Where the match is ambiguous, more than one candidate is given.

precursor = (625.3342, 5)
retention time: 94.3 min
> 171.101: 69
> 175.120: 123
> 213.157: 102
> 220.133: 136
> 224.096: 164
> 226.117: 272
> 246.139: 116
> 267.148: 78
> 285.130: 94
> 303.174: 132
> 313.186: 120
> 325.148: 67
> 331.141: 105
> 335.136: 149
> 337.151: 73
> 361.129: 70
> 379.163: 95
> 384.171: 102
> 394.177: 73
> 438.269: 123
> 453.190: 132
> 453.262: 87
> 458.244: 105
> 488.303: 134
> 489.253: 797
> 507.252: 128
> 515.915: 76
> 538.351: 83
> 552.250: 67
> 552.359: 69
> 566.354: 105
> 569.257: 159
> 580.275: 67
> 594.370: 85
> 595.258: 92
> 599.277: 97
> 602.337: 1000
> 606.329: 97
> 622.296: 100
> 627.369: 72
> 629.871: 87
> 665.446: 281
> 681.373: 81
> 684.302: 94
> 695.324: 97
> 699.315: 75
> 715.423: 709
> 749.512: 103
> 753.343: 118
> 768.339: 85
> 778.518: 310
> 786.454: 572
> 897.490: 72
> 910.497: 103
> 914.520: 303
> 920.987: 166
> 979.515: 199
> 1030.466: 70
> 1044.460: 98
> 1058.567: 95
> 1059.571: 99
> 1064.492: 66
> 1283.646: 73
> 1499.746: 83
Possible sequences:
  VLKPGGLLFFWEHVSEPQGSQALLWQR	confident
Molecular formula: C148H220N38O37 | Share of listed intensity explained: 55% | Bonds covered: 14 of 26 | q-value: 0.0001 | Order not fixed by the main ion series: V1-L2, K3-G6, F9-W11, E12-V14, S15-Q18, G19-S20
Peak annotations:
ion	m/z
y1	175.120
b2	213.157
internal PQ	226.117
y2	303.174
internal QAL	313.186
internal PGGLL	438.269
y3	489.253
internal WEHV	552.250
b6	552.359
y4	602.337
b11^2+	629.871
b7	665.446
y5	715.423
b8	778.518
y6	786.454
y7-17	897.490
y7	914.520
y9	1058.567
y9 13C	1059.571
y13	1499.746

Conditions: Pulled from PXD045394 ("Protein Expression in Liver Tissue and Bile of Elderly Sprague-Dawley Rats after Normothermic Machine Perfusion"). Species sampled: Rattus norvegicus. Experimental condition: strain: Sprague-Dawley; material: liver tissue. Cleavage enzyme: trypsin. Note that the instrument was impact II.